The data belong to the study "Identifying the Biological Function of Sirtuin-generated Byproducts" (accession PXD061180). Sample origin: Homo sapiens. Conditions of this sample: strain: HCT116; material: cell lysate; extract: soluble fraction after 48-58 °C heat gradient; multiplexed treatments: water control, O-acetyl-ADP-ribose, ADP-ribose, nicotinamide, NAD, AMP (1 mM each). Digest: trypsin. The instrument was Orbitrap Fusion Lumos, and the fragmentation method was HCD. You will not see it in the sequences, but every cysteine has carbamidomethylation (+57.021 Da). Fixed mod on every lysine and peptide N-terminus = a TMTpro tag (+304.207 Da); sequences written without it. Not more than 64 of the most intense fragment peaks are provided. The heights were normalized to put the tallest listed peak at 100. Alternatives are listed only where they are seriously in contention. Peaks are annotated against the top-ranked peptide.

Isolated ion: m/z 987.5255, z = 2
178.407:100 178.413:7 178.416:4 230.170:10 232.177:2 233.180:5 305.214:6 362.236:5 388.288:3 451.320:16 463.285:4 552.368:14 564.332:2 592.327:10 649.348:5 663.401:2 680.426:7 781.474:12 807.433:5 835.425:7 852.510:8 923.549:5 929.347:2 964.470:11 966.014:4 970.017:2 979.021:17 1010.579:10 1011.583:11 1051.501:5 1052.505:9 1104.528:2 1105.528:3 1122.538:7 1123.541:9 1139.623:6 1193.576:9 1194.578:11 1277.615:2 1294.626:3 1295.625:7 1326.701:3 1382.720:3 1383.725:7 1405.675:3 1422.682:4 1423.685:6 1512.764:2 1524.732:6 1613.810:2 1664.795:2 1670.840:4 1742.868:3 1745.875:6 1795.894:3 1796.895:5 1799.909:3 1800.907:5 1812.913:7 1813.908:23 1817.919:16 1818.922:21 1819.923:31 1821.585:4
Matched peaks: tag ion 305.214; b1 362.236; y1 451.320; b2 463.285; y2 552.368; a3 564.332; b3 592.327; b4 649.348; y3-NH3 663.401; y3 680.426; y4 781.474; a5 807.433; b5 835.425; y5 852.510; y6 923.549; b6 964.470; y7 1010.579; y7 13C 1011.583; b7 1051.501; b8-H2O 1104.528; b8-H2O 13C 1105.528; b8 1122.538; b8 13C 1123.541; y8 1139.623; b9 1193.576; b9 13C 1194.578; b10 1294.626; y10 1382.720; b11 1422.682; b11 13C 1423.685
Plausible peptides:
  GTEGWESAATQTK | 0.99
Formula: C73[13C]14H138N18[15N]4O29
Error: +0.7 ppm
Explained intensity: 39%
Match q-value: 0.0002
Taxon: Homo sapiens